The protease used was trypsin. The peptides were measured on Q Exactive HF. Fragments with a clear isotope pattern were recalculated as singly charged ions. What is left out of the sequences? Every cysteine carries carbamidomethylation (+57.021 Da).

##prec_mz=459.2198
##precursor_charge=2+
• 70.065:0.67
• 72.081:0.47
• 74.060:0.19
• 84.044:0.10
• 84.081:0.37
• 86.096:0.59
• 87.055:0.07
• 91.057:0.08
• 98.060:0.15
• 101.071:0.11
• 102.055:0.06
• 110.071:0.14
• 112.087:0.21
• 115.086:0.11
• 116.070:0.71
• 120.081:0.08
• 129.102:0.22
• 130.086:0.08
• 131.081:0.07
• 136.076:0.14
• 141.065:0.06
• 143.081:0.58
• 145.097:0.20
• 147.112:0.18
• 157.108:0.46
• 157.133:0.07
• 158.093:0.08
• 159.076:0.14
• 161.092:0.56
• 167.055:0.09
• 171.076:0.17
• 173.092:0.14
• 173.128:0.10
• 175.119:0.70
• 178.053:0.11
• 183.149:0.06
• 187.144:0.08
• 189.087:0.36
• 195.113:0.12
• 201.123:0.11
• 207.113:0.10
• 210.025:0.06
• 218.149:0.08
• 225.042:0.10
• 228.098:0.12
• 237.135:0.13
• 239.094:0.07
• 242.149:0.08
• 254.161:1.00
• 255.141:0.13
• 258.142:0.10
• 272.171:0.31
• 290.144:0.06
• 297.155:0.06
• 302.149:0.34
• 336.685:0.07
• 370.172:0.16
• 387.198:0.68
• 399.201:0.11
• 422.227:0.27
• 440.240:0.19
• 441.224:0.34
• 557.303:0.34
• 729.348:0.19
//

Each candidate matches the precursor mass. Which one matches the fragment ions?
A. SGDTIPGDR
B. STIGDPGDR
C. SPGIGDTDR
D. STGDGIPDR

STGDGIPDR, option D.

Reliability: secure, 99%
Matched peaks:
175.12  y1 +R
290.14  y2 +D
387.20  y3 +P
557.30  y5 +GI
729.35  y7 +GD
189.09  b2 +ST
157.11  y1-18
158.09  y1-17
370.17  y3-17
171.08  b2-18
228.10  b3-18
161.09  a2
70.07  imm. P
74.06  imm. T
86.10  imm. L/I
112.09  imm. R-17